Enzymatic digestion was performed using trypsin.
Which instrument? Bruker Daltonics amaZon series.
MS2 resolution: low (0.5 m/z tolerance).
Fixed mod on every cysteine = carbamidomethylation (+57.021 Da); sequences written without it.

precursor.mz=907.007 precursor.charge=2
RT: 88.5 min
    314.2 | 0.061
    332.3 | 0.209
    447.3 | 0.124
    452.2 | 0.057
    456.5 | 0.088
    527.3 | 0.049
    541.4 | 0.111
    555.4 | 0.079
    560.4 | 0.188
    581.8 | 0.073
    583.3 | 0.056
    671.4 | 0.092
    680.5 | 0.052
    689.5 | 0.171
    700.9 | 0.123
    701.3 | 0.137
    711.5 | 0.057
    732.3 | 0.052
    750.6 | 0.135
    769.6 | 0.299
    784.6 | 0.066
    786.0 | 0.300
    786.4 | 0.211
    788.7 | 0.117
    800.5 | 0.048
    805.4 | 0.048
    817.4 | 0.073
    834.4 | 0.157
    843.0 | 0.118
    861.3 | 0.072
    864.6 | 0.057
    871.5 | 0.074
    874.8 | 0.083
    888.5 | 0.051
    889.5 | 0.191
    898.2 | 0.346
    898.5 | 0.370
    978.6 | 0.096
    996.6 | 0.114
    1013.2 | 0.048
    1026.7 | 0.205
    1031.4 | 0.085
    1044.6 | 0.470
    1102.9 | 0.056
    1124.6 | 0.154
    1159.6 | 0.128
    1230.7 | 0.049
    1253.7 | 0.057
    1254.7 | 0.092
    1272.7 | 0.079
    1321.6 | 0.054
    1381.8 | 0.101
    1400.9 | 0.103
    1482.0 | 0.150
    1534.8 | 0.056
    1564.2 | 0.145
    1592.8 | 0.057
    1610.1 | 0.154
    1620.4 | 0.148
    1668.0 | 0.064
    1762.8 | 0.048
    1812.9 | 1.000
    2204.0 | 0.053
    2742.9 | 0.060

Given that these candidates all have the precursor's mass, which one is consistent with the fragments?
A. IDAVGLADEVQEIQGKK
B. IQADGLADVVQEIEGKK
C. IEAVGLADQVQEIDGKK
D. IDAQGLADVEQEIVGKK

IEAVGLADQVQEIDGKK, choice C. How many b and y ions match? 3 for A, 5 for B, 19 for C and 3 for D.

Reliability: very high, 99%
Peak identities: 332.3 -> y3; 447.3 -> y4; 560.4 -> y5; 689.5 -> y6; 817.4 -> y7; 1044.6 -> y9; 1159.6 -> y10; 1230.7 -> y11; 1400.9 -> y13; 701.3 -> y13^2; 750.6 -> y14^2; 786.0 -> y15^2; 314.2 -> b3; 583.3 -> b6; 769.6 -> b8; 996.6 -> b10; 1124.6 -> b11; 1253.7 -> b12; 671.4 -> y6-H2O; 800.5 -> y7-NH3; 1026.7 -> y9-H2O; 452.2 -> b5-H2O; 978.6 -> b10-H2O; 555.4 -> a6; 1482.0 -> b14 or y14-H2O; 898.2 -> prec-H2O^2